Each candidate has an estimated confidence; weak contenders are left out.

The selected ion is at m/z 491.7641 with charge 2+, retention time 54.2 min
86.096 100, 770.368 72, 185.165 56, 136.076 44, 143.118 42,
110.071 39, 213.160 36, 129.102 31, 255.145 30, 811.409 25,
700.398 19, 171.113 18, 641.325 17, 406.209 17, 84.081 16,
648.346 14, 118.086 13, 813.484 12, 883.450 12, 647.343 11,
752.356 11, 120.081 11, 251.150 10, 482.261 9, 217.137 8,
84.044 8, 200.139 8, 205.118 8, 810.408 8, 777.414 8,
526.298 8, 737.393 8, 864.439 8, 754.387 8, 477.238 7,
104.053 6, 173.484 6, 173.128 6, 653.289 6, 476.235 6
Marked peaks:
118.086,y1 +V
255.145,y2 +H
526.298,y5 +GTL
641.325,y6 +D
770.368,y7 +E
883.450,y8 +L
213.160,b2 +VL
752.356,y7-H2O
185.165,a2
251.150,internal LH
84.044,immonium E-H2O
86.096,immonium L/I
110.071,immonium H
Best hit: VLEDGTLHV
Estimated confidence: confident
Modifications: none; Chemical formula: C43H71N11O15; Theoretical neutral mass: 981.5131 Da; Precursor mass error: +0.5 ppm; Bond coverage: 6 of 8; Protein match: Dihydropyrimidinase-related protein 2 (DPYSL2, Q16555); Residues: 453-461; Observed mass: 981.514 Da; Order not fixed by the main ion series: G5-L7

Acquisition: Biological source: Homo sapiens. Sample conditions: run type: fraction series; strain: SK-N-MC expressing HLA-A*02:01; material: cells; health: Ewing sarcoma; treatment: interferon gamma; dose: 100 IU/mL; time: 24 h; extract: HLA class I peptides (bb7.2 immunoprecipitation); fraction: 8. Digestion: none; peptides measured without protease treatment. Recorded with HCD fragmentation (instrument: Orbitrap Fusion).